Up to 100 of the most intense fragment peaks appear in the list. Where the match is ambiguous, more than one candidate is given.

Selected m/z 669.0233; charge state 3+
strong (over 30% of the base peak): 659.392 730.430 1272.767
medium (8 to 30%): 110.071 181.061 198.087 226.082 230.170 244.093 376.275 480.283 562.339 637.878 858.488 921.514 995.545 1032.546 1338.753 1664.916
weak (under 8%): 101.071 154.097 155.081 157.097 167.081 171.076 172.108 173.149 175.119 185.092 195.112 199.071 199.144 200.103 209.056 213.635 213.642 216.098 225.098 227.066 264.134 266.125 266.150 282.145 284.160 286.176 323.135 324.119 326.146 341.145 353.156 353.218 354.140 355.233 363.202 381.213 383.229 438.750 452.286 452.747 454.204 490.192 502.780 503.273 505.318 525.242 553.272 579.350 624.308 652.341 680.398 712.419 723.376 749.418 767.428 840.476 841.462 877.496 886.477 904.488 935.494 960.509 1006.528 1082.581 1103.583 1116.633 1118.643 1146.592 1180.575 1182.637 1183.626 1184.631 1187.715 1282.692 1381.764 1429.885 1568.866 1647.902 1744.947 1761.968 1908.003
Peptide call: QDPPSVVVTSHQAPGEK[TMT6plex]
Reliability: high, 99%
Next best: none close
Mods: a TMT 6/10/11-plex tag on K17
Formula: C84[13C]4H142N23[15N]O29
Theoretical neutral mass: 2004.0479 Da
Mass error: +0.1 ppm
Bonds covered: 13 of 16
Fragment assignments: y1 at 376.275 | y2 at 505.318 | y3 at 562.339 | y4 at 659.392 | y5 at 730.430 | y6 at 858.488 | y7 at 995.545 | y8 at 1082.581 | y9 at 1183.626 | y10 at 1282.692 | y11 at 1381.764 | y14 at 1664.916 | y15 at 1761.968 | b2 at 244.093 | b3 at 341.145 | y5-H2O at 712.419 | y6-H2O at 840.476 | y6-NH3 at 841.462 | y14-NH3 at 1647.902 | y15-NH3 at 1744.947 | b2-H2O at 226.082 | b2-NH3 at 227.066 | b3-H2O at 323.135 | b3-NH3 at 324.119 | a1 at 101.071 | a2 at 216.098 | int(PG) at 155.081 | int(PS-CO) at 157.097 | int(PS-H2O) at 167.081 | int(QA-CO) at 172.108 | int(PS) at 185.092 | int(PP) at 195.112 | int(VV) at 199.144 | int(QA) at 200.103 | int(SH) at 225.098 | int(PPS-H2O) at 264.134 | int(HQ) at 266.125 | int(PSV-H2O) at 266.150 | int(PPS) at 282.145 | int(PSV) at 284.160 | int(SVV) at 286.176 | int(TSH) at 326.146 | int(SHQ) at 353.156 | int(PPSV) at 381.213 | int(PSVV) at 383.229 | int(TSHQ) at 454.204 | int(PPSVV) at 480.283 | int(PPSVVV) at 579.350 | imm H at 110.071 | intact tag at 230.170 | y9 isotope at 1184.631

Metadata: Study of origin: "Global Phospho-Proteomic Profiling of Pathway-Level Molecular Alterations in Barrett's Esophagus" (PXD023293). The sample was taken from Homo sapiens. The sample: material: esophageal biopsy; multiplexed: Barrett's esophagus, paired adjacent normal and non-Barrett's control biopsies. For digestion, trypsin was used. These spectra were measured on Q Exactive HF-X. Peaks come from MaxQuant's processed lists, in which most multiply charged fragments are given as 1+.